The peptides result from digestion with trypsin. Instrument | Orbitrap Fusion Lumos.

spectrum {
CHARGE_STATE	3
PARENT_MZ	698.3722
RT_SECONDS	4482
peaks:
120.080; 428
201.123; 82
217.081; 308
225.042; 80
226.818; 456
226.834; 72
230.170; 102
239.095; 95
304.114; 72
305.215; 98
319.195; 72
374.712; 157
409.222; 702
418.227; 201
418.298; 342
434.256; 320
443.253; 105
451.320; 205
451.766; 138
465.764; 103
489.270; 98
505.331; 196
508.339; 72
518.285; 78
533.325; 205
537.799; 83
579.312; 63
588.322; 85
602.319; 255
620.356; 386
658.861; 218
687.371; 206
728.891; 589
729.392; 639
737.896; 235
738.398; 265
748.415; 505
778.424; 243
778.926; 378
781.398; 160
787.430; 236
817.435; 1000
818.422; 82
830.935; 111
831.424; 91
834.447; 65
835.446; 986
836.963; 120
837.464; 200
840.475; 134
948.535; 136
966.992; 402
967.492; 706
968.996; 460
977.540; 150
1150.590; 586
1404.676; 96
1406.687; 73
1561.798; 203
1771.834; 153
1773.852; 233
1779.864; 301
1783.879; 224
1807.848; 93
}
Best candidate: [+304.2071]-ITSFSHPEIGTVVVSES, 0.98
PTMs: a TMTpro tag on the N-terminus
Molecular formula: C87[13C]7H150N20[15N]2O31
Precursor mass error: -3.1 ppm
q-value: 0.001
Precursor neutral mass: 2092.095 Da
Ions assigned: {"120.08": "imm(F)", "217.08": "y2-H2O", "304.11": "y3-H2O", "305.22": "cleaved tag", "418.30": "b1", "489.27": "b6 2+", "537.80": "b7 2+", "602.32": "b8 2+", "658.86": "b9 2+", "687.37": "b10 2+", "728.89": "b11-H2O 2+", "729.39": "b11-H2O 2+ M+1", "737.90": "b11 2+", "738.40": "b11 2+ M+1", "778.42": "b12-H2O 2+", "778.93": "b12-H2O 2+ M+1", "787.43": "b12 2+", "836.96": "b13 2+", "837.46": "b13 2+ M+1", "840.48": "b5", "977.54": "b6"}